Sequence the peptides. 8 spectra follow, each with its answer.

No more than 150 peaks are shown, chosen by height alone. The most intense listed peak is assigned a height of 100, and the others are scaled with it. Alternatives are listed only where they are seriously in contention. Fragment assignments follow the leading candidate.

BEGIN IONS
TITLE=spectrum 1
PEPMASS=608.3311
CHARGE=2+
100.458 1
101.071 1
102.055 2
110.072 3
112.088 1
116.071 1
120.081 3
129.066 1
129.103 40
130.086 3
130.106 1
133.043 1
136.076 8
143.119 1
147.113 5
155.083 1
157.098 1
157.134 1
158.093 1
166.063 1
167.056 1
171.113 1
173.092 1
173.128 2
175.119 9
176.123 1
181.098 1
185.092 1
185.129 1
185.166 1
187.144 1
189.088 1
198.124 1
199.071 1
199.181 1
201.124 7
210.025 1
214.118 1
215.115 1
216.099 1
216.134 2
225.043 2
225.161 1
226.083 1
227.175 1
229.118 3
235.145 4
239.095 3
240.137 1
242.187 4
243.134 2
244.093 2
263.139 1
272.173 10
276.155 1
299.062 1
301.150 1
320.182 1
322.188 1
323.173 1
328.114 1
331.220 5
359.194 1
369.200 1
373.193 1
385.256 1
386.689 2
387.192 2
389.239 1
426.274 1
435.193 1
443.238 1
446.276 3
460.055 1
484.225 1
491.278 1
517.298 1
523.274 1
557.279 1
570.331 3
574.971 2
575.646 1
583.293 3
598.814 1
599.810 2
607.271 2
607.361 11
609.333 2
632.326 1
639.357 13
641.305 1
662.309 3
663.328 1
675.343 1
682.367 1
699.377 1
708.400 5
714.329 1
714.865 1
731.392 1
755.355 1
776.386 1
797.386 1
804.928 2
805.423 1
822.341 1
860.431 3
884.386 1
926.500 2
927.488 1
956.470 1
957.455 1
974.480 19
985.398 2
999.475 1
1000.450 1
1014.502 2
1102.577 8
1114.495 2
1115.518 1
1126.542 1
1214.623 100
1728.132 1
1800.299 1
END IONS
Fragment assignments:
ion	m/z
imm Q	101.071
imm E	102.055
y1-H2O	129.103
y1-NH3	130.086
y1-H2O isotope	130.106
y1	147.113
b2-NH3	225.161
b2	242.187
y2	276.155
y3	389.239
y4	517.298
precursor-NH3++	599.810
y5	632.326
b6	699.377
y6	731.392
y7	860.431
y8-H2O	956.470
y8-NH3	957.455
y8	974.480
y9	1102.577
Call: LKNEVDQLEK
Estimated confidence: almost certain, 99%
Precursor mass error: -2.5 ppm; Cleavages seen: 9 of 9; Residues whose order the peaks leave open: none

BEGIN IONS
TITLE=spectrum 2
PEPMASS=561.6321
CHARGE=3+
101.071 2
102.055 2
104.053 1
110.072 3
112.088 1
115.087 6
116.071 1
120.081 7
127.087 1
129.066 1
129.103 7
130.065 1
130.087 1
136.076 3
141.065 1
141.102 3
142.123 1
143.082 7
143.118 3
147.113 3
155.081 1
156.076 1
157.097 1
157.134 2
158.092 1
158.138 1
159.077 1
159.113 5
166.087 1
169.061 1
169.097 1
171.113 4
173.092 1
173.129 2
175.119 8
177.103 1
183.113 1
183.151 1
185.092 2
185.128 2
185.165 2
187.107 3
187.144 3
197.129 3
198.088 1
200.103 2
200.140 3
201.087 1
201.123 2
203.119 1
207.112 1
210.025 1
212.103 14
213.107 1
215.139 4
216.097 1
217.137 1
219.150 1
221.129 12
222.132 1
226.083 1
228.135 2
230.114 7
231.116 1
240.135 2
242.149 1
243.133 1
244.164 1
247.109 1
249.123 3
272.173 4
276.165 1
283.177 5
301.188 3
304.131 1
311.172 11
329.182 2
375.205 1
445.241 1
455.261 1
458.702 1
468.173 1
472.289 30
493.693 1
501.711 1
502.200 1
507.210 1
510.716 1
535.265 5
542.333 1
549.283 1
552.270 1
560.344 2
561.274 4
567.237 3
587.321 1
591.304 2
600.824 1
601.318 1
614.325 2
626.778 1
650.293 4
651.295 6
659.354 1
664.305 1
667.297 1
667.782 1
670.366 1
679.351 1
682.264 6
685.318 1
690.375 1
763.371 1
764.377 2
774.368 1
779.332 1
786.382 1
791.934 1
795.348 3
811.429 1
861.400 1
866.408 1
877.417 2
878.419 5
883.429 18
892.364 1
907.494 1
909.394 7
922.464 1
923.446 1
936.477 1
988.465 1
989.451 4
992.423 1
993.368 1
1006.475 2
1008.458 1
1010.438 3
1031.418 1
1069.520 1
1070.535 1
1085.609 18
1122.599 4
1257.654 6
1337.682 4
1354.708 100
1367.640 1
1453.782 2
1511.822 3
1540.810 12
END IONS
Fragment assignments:
ion	m/z
int(GA-CO)	101.071
imm R-NH3	112.088
a2	115.087
int(PG-CO)	127.087
int(GA)	129.066
int(AS-H2O)	141.065
b2	143.082
int(PG)	155.081
y1-NH3	158.092
int(AS)	159.077
int(SV-CO)	159.113
int(SV-H2O)	169.097
int(AT)	173.092
int(VT-CO)	173.129
y1	175.119
int(VT-H2O)	183.113
int(SV)	187.107
int(TL-CO)	187.144
int(VP)	197.129
int(VT)	201.123
b3-H2O	212.103
b3-H2O isotope	213.107
int(TL)	215.139
y4-NH3++	228.135
b3	230.114
b3 isotope	231.116
y2	276.165
a4	301.188
b4-H2O	311.172
b4	329.182
y4-NH3	455.261
y4	472.289
y5	587.321
y11++	600.824
b11-H2O	922.464
y10	1085.609
y12	1257.654
y13-NH3	1337.682
y13	1354.708
y14	1453.782
y15	1540.810
Call: AASVPGDGATLRDPVTR
Estimated confidence: highly likely, 90%
Precursor mass error: -0.2 ppm; Cleavages seen: 10 of 16; Residues whose order the peaks leave open: G8-R12, P14-V15

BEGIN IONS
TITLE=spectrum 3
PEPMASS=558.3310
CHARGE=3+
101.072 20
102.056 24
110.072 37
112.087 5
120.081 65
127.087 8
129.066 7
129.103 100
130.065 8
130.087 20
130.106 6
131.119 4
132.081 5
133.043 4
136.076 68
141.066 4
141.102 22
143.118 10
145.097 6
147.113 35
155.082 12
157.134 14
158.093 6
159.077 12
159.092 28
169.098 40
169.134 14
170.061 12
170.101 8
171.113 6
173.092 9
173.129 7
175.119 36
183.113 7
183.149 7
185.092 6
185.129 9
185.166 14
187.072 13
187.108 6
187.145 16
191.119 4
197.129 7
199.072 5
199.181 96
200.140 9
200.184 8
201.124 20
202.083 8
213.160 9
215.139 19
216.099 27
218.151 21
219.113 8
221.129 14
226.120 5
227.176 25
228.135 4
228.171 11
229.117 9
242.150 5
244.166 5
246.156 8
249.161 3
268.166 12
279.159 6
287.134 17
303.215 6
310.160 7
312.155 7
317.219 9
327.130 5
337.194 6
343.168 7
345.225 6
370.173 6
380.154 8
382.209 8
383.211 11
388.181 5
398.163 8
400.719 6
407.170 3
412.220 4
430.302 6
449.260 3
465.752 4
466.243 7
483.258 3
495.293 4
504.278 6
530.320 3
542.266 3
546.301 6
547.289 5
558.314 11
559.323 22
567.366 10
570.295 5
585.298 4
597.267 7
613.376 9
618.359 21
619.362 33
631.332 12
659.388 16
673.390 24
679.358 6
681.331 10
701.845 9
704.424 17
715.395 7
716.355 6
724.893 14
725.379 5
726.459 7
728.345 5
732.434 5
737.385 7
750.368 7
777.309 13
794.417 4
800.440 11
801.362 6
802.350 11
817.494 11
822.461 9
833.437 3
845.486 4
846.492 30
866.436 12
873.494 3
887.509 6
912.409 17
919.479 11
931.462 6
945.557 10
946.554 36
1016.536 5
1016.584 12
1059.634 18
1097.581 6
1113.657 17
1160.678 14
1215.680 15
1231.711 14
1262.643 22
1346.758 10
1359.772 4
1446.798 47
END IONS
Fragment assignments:
ion	m/z
imm E	102.056
imm H	110.072
y1-H2O	129.103
y1-NH3	130.087
y1-H2O isotope	130.106
y1	147.113
a2	199.181
y2-H2O	200.140
a2 isotope	200.184
y2-NH3	201.124
y2	218.151
b2	227.176
int(TNA)	287.134
y3	317.219
int(TNAT)	388.181
y4	430.302
y12+++	449.260
b5-H2O	495.293
y9++	530.320
y5	567.366
y12++	673.390
y6	704.424
y13-NH3++	715.395
y7	817.494
y8	946.554
y9	1059.634
y10	1160.678
y11	1231.711
y13	1446.798
Call: IITNATIELHHLVAK
Estimated confidence: almost certain, 99%
Precursor mass error: +2.4 ppm; Cleavages seen: 13 of 14; Residues whose order the peaks leave open: none

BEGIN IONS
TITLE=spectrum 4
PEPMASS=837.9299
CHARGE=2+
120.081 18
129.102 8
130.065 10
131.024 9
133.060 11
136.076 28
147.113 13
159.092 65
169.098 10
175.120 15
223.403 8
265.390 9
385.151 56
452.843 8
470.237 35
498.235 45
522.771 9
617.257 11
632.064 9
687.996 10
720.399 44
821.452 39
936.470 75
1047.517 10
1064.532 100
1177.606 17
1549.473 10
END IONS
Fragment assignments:
ion	m/z
imm Y	136.076
imm W	159.092
int(PA)	169.098
y1	175.120
b3	385.151
a4	470.237
b4	498.235
y6	720.399
y7	821.452
y8	936.470
y9-NH3	1047.517
y9	1064.532
y10	1177.606
Call: (pyro)-QSWLLQDTPAYTIR
Estimated confidence: almost certain, 99%
Precursor mass error: +2.3 ppm; Cleavages seen: 7 of 13; Residues whose order the peaks leave open: Q1-W3, P9-I13

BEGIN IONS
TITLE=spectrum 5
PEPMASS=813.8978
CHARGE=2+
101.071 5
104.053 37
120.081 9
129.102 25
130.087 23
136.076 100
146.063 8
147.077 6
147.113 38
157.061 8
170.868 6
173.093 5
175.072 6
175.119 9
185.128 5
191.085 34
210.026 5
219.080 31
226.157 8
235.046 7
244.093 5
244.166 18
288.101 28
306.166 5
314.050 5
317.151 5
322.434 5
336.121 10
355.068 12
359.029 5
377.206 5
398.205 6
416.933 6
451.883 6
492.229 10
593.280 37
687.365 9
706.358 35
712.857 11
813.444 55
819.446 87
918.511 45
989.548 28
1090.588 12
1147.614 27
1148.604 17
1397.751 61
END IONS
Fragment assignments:
ion	m/z
imm M	104.053
y1-H2O	129.102
y1-NH3	130.087
int(SS-CO)	147.077
y1	147.113
int(SS-H2O)	157.061
int(TA)	173.093
int(SS)	175.072
a2	191.085
b2	219.080
b3-H2O	288.101
y3	377.206
y4	492.229
y5	593.280
y6	706.358
y7	819.446
y8	918.511
y9	989.548
y10	1090.588
y11	1147.614
Call: MSSSSGTAVLLTDTEK
Estimated confidence: almost certain, 99%
Precursor mass error: -0.5 ppm; Cleavages seen: 11 of 15; Residues whose order the peaks leave open: M1-S2, T14-E15

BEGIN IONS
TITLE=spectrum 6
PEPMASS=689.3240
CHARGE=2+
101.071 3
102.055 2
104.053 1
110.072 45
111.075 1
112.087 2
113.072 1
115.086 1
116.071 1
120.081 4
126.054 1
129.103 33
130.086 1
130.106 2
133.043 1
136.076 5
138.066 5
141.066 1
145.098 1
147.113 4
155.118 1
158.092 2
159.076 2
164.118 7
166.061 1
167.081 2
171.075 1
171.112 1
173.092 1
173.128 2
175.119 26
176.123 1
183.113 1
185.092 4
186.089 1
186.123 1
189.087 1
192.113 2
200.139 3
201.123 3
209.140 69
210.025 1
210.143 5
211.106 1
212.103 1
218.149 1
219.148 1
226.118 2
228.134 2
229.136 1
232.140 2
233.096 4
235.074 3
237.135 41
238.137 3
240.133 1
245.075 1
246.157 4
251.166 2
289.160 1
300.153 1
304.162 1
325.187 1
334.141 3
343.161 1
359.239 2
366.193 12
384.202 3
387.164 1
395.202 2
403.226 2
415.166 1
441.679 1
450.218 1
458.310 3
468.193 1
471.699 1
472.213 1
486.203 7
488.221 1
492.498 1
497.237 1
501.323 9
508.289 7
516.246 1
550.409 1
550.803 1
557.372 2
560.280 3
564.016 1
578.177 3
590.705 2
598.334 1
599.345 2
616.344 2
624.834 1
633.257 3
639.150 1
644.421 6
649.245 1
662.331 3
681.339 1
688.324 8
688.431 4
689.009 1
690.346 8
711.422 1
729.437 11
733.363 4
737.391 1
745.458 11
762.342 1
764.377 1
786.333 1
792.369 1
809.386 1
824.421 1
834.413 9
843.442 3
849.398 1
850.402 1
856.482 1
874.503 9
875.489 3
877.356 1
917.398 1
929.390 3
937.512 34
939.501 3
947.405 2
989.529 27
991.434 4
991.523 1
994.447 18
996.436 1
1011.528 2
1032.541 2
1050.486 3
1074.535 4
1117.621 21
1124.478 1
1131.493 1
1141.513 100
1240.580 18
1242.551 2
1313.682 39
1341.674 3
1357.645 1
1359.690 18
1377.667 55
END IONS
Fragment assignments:
ion	m/z
imm E	102.055
imm H	110.072
imm H isotope	111.075
imm R-NH3	112.087
imm F	120.081
imm C(cam)	133.043
int(TA-CO)	145.098
y1-NH3	158.092
int(TA)	173.092
y1	175.119
y1 isotope	176.123
a2	209.140
a2 isotope	210.143
b2	237.135
b2 isotope	238.137
y2	304.162
b3-H2O	366.193
b3	384.202
y3	403.226
int(C(cam)VVE)	488.221
y5	662.331
y6	733.363
y7	834.413
y8	994.447
y9-NH3	1124.478
y9	1141.513
y10	1240.580
Call: HVFC(cam)TAC(cam)VVER
Estimated confidence: almost certain, 99%
Precursor mass error: +0.4 ppm; Cleavages seen: 9 of 10; Residues whose order the peaks leave open: C7-V8

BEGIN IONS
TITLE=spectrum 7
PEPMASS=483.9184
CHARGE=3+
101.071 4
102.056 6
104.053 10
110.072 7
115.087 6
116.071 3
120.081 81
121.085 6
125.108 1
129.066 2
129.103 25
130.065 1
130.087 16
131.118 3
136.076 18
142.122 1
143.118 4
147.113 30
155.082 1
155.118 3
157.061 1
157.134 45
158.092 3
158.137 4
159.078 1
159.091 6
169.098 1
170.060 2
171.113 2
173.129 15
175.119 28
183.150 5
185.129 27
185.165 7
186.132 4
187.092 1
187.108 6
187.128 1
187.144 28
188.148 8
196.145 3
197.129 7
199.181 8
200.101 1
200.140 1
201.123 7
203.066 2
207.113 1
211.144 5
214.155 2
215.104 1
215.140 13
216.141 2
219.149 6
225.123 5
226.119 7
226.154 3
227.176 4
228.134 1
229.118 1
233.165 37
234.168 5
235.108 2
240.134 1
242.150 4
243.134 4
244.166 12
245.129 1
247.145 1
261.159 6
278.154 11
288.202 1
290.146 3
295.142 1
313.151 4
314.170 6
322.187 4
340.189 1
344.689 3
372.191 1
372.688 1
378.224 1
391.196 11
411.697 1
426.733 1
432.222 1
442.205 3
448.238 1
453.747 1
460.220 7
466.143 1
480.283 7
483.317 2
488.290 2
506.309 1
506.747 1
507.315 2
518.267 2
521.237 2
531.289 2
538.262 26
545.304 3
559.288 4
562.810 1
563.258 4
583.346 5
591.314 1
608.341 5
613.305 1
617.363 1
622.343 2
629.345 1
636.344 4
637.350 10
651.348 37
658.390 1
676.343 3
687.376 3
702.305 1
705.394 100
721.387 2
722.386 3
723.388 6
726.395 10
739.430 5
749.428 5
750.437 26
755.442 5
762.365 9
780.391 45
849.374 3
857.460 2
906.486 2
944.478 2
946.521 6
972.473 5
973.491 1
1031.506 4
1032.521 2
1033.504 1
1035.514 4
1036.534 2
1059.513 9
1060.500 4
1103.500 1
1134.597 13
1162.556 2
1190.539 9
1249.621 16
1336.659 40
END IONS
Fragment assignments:
ion	m/z
imm E	102.056
imm M	104.053
imm F	120.081
imm F isotope	121.085
y1-H2O	129.103
y1-NH3	130.087
y1	147.113
a2	173.129
b2	201.123
y2	278.154
y7++	453.747
y4	488.290
y8++	518.267
y9-NH3++	559.288
y7	906.486
b9	1059.513
y9	1134.597
y10	1249.621
y11	1336.659
Call: LSDVEDRFPLMK
Estimated confidence: almost certain, 99%
Precursor mass error: +0.0 ppm; Cleavages seen: 9 of 11; Residues whose order the peaks leave open: D6-F8

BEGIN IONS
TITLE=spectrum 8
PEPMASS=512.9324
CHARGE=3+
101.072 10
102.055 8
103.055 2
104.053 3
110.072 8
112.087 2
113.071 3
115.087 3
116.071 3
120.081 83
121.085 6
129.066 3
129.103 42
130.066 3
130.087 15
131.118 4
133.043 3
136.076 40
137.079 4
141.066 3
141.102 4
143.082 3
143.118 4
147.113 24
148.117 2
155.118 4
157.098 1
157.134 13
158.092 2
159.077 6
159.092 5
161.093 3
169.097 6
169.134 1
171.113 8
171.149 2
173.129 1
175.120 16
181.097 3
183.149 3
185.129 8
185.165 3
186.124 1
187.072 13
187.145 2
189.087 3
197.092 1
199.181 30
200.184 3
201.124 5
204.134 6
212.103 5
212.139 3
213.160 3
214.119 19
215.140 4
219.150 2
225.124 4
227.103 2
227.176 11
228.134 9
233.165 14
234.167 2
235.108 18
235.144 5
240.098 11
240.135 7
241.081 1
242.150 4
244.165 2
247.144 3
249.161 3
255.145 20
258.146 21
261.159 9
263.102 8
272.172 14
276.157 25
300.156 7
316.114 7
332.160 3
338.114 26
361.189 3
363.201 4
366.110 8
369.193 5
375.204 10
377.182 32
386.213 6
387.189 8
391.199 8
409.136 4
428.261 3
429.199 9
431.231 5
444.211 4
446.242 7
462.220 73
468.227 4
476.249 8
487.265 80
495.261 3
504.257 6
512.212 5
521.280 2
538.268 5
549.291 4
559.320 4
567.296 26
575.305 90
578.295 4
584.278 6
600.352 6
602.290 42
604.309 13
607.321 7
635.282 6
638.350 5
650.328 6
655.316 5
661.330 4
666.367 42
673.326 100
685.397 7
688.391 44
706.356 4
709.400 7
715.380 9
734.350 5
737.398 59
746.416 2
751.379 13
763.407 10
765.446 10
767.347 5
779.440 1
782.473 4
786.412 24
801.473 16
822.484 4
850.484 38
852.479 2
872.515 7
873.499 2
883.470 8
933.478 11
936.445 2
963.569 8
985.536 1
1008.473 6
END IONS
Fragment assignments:
ion	m/z
imm Q	101.072
imm R-NH3	112.087
imm F	120.081
imm F isotope	121.085
imm Y	136.076
imm Y isotope	137.079
y1-NH3	158.092
y1	175.120
a2	186.124
b2-NH3	197.092
b2	214.119
y2-NH3	255.145
y2	272.172
int(LAD)	300.156
int(VQF)	375.204
b3	377.182
y3	386.213
int(YVQ)	391.199
b4	476.249
y4	487.265
int(YVQF)	538.268
y5-H2O	584.278
y5	602.290
b5	604.309
y6-H2O	655.316
y6	673.326
b6-NH3	734.350
b6	751.379
y7	786.412
y8	933.478
Call: VNYVQFLADTNPR
Estimated confidence: almost certain, 99%
Precursor mass error: +1.4 ppm; Cleavages seen: 11 of 12; Residues whose order the peaks leave open: V1-N2

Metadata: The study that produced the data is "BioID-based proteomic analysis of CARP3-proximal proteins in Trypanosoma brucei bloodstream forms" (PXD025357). Biological source: Trypanosoma brucei. The enzyme used for digestion was trypsin. Recorded on Q Exactive. Peaks come from MaxQuant's processed lists, in which most multiply charged fragments are given as 1+.